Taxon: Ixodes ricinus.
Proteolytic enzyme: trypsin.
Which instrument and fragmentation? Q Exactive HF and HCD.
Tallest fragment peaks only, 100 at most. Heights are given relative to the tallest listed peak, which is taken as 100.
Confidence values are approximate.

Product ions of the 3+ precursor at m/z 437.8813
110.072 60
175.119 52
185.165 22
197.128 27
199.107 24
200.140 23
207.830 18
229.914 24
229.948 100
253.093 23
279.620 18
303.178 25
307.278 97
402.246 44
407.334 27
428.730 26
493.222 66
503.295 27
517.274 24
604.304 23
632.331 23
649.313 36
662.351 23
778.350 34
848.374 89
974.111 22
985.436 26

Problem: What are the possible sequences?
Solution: VNLHDESDVQR
Match confidence: very high, 99%
Other candidates: none

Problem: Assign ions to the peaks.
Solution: 175.119: y1, 303.178: y2, 402.246: y3, 517.274: y4, 604.304: y5, 848.374: y7, 985.436: y8, 493.222: y8++, 253.093: int HD, 110.072: imm. H

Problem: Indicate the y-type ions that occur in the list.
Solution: y1, y2, y3, y4, y5, y7 and y8.